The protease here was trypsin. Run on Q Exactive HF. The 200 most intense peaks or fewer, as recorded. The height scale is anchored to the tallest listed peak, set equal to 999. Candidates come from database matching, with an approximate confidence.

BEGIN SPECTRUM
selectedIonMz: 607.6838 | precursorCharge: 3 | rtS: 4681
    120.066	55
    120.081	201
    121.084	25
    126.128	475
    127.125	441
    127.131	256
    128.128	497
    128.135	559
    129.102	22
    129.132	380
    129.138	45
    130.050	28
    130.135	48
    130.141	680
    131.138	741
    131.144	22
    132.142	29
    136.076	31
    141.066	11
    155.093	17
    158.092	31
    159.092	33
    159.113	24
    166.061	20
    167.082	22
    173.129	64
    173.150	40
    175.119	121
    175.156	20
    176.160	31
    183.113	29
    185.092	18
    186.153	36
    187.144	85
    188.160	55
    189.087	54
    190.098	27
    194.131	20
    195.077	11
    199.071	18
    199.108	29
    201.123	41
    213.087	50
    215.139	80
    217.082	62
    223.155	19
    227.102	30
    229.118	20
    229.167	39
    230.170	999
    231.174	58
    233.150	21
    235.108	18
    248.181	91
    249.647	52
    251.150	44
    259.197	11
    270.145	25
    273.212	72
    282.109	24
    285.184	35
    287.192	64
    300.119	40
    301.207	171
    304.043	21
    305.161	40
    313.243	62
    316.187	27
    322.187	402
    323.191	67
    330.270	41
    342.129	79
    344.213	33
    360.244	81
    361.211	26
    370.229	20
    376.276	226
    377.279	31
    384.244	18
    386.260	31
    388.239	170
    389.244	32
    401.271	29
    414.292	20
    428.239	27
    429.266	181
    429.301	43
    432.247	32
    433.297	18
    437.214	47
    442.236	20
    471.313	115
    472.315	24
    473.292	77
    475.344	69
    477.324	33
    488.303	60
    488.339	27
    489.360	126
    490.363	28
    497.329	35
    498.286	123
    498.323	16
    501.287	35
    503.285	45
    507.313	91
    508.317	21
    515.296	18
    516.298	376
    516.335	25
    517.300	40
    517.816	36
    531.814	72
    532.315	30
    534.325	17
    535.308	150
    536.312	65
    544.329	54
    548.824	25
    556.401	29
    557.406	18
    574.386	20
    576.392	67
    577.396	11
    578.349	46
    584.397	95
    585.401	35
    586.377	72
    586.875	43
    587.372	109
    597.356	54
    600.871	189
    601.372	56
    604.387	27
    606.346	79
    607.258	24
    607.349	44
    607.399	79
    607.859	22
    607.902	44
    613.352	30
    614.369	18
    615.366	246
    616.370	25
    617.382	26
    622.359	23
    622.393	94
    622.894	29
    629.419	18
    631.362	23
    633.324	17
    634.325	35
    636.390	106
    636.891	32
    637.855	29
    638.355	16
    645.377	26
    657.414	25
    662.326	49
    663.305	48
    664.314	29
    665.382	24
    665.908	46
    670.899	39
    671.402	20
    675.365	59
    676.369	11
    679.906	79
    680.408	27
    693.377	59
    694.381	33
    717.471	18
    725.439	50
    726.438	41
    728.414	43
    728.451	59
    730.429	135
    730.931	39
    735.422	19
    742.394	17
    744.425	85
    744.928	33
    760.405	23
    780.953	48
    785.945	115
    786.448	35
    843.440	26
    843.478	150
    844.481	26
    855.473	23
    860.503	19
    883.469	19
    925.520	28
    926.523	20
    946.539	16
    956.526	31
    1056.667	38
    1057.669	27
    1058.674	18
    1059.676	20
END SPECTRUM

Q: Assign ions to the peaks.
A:
* 120.066 = y1+
* 233.150 = y2+
* 301.207 = b1+
* 429.266 = b2+
* 516.298 = b3+
* 615.366 = b4+
* 728.451 = b5+
* 843.478 = b6+
* 600.871 = b7++
* 636.390 = b8++
* 679.906 = b9++
* 744.425 = b10++
* 215.139 = y2-H2O+
* 316.187 = y3-H2O+
* 498.286 = b3-H2O+
* 597.356 = b4-H2O+
* 670.899 = b9-H2O++
* 735.422 = b10-H2O++
* 785.945 = b11-H2O++
* 273.212 = a1+
* 401.271 = a2+
* 488.303 = a3+
* 587.372 = a4+
* 498.323 = internal K[+229.1629]AS-H2O
* 516.335 = internal K[+229.1629]AS
* 544.329 = internal DK[+229.1629]A
* 586.377 = internal IDK[+229.1629]
* 631.362 = internal DK[+229.1629]AS
* 645.377 = internal K[+229.1629]ASE
* 657.414 = internal IDK[+229.1629]A
* 230.170 = cleaved tag
* 126.128 = reporter
* 127.125 = reporter
* 127.131 = reporter
* 128.128 = reporter
* 128.135 = reporter
* 129.132 = reporter
* 129.138 = reporter
* 130.135 = reporter
* 130.141 = reporter
* 131.138 = reporter
* 131.144 = reporter
* 132.142 = reporter isotope
* 231.174 = cleaved tag isotope
* 517.300 = b3+ isotope
* 601.372 = b7++ isotope
* 616.370 = b4+ isotope
* 636.891 = b8++ isotope
* 671.402 = b9-H2O++ isotope
* 680.408 = b9++ isotope
* 744.928 = b10++ isotope
* 786.448 = b11-H2O++ isotope
* 844.481 = b6+ isotope

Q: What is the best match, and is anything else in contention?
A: [+229.1629]-AQSVIDK[+229.1629]ASETLT (confidence 99%)

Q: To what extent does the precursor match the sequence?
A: With a calculated m/z of 607.6838, the error comes to -0.1 ppm.

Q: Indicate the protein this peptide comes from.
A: Apolipoprotein A-I (Apoa1, Q58EV2), residues 184 to 196.

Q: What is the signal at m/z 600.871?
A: Identity of m/z 600.871: b7++ - the first 7 residues (AQSVIDK), charge 2+.